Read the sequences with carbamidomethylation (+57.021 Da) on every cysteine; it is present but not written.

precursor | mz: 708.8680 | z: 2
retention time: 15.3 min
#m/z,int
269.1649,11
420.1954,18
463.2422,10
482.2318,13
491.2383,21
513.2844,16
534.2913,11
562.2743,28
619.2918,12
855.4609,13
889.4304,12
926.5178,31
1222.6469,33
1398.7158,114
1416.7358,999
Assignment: HGGPAAAGPTAPSAVR
Chance of being right: 90%
Mods: none
Formula: C60H97N21O19
Calculated mass: 1415.7270 Da
Error: -3.9 ppm
Backbone bonds with an ion: 5 of 15
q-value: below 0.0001
Organism: Caulobacter vibrioides
Order taken from the database: H1-G2, G3-A5, P9-R16
Peak identities: y9 (855.4609); y10 (926.5178); y14 (1222.6469); b5 (420.1954); b6 (491.2383); b7 (562.2743); b8 (619.2918); a6 (463.2422); parent (1416.7358)

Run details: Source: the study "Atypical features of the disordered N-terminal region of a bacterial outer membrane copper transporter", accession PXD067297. Source species: Caulobacter vibrioides NA1000. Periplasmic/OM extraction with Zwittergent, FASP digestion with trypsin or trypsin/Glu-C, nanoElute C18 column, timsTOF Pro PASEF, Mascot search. Recorded for this sample: strain: NA1000; medium: PYE. Digestion of the proteins employed trypsin. Tandem mass spectra were obtained on timsTOF Pro.